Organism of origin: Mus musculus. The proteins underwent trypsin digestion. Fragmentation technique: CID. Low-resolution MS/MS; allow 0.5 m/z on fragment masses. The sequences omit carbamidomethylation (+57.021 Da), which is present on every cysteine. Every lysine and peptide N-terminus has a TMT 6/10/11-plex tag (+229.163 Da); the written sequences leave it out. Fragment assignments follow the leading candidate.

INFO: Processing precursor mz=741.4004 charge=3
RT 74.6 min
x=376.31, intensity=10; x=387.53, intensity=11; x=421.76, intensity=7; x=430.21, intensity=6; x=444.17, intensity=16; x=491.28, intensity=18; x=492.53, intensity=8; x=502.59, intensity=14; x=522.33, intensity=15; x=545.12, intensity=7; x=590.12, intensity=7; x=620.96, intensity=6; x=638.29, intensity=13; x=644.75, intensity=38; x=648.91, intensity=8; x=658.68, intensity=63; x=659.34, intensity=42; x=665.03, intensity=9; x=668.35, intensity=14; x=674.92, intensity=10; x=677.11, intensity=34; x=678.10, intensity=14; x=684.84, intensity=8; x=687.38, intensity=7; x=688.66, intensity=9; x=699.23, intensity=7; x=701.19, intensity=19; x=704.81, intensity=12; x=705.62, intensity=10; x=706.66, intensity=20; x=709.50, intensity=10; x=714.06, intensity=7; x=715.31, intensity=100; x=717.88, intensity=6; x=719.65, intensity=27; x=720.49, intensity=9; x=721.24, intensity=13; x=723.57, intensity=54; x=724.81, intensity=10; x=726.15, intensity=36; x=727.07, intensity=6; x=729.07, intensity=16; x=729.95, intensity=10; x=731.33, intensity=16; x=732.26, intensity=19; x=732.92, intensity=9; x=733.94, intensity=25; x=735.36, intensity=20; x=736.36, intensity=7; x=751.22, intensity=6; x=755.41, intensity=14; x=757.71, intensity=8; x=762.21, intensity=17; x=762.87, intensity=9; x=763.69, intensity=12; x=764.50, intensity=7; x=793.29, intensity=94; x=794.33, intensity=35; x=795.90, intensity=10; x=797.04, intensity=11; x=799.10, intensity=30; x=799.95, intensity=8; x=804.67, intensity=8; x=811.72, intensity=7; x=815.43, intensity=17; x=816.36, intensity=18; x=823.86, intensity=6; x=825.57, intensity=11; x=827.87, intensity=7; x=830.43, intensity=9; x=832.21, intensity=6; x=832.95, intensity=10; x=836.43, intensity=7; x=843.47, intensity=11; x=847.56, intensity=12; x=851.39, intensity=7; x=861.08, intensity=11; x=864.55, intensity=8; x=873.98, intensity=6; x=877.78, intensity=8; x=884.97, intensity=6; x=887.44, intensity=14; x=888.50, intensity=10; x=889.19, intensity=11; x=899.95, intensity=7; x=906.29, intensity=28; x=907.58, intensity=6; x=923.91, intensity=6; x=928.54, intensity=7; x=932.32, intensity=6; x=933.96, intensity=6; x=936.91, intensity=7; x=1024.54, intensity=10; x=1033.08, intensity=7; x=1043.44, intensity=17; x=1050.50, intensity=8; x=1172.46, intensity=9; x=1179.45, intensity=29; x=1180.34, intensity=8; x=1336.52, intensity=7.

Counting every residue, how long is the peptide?
Residue count: 17.

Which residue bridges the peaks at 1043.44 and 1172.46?
Difference 129.02, in line with glutamate (E) (residue mass 129.04).

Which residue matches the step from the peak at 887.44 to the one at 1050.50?
Gap 163.06: tyrosine (Y), residue mass 163.06.

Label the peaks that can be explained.
y7 (793.29), y9 (1043.44), y9^2 (522.33), y10 (1172.46), y11^2 (668.35), y14^2 (830.43), b4 (677.11), b6 (887.44), b7 (1050.50), b8 (1179.45), b8^2 (590.12), b9^2 (658.68), b10^2 (715.31), b12^2 (825.57), b13^2 (861.08), b16^2 (1024.54), b3-H2O (545.12), b12-H2O^2 (816.36), b4 13C (678.10), y7 13C (794.33), b6 13C (888.50), b8 13C (1180.34)

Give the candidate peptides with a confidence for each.
MTTNPIYEHIGYATLLR
Conf.: high
Lower-ranked matches: none close

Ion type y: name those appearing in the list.
y7, y9, y10, y11 and y14.

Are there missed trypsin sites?
Missed sites: 0.